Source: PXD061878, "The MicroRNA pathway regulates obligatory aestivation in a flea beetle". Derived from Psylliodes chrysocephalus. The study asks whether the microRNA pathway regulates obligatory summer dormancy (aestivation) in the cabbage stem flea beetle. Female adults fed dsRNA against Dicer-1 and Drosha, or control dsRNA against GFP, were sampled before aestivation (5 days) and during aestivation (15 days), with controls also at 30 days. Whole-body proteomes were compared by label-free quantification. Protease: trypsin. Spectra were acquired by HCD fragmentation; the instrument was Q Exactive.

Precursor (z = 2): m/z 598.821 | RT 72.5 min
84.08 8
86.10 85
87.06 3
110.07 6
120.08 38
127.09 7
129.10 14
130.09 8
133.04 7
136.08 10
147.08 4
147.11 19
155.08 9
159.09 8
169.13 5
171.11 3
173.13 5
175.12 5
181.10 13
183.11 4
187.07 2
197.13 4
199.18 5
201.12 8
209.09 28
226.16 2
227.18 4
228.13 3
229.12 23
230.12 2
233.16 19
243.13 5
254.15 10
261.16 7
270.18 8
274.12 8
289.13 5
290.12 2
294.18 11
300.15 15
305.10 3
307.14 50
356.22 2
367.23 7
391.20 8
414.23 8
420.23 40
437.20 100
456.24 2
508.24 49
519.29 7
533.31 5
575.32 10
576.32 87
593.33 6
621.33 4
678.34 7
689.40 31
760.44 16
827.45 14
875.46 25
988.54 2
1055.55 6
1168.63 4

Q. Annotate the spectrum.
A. 84.08 (imm(K-NH3)), 86.10 (imm(L/I)), 129.10 (y1-H2O), 130.09 (y1-NH3), 133.04 (imm(C(cam))), 147.11 (y1), 171.11 (IG internal), 181.10 (a2), 187.07 (DA internal), 201.12 (ID-CO internal), 209.09 (b2), 229.12 (ID internal), 270.18 (IGV internal), 274.12 (LC[Carbamidomethyl] internal), 289.13 (y2-H2O), 290.12 (y2-NH3), 294.18 (a3), 300.15 (IDA internal), 307.14 (y2), 420.23 (y3), 437.20 (b4), 508.24 (b5), 519.29 (y4), 576.32 (y5), 593.33 (a6), 621.33 (b6), 678.34 (b7), 689.40 (y6), 760.44 (y7), 875.46 (y8)

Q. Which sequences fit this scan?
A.
  [Gln->pyro-Glu]-QPIDAIGVLC[Carbamidomethyl]K (confidence 0.99)